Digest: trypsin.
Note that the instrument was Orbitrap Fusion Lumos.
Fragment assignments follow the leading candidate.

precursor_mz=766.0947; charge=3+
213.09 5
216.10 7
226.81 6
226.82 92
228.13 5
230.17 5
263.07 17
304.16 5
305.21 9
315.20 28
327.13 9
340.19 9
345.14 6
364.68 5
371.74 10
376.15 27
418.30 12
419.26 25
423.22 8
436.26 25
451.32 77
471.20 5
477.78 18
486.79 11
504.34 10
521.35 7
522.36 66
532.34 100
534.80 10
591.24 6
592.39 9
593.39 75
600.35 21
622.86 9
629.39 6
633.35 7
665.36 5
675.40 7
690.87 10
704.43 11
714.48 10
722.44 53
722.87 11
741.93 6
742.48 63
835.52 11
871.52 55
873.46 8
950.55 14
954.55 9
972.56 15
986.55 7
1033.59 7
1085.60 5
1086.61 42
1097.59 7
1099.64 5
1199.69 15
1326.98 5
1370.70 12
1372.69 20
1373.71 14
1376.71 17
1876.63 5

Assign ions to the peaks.
ion	m/z
y(1)	451.32
y(2)	522.36
y(3)	593.39
y(4)	722.44
y(5)	835.52
y(6)	950.55
y(7)	1097.59
b(1)	419.26
b(2)	532.34
b(3)	629.39
b(4)	742.48
b(5)	871.52
b(6)	972.56
b(7)	1086.61
b(8)	1199.69
y(4)-H2O	704.43
y(7)-CH4SO	1033.59
b(6)-H2O	954.55
a(2)	504.34
a(4)	714.48
internal TN	216.10
internal NI	228.13
internal M[Oxidation]D	263.07
internal ETN-H2O	327.13
internal PIE	340.19
internal ETN	345.14
internal IM[Oxidation]D	376.15
cleaved tag	305.21

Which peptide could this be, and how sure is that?
[TMTpro]-NLPIETNIM[Oxidation]DLEAAK[TMTpro]
Reliability: near certain

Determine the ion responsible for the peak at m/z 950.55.
The signal at m/z 950.55 is annotated y(6): the last 6 residues (DLEAAK), charge 1+.

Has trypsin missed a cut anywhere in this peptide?
It has none.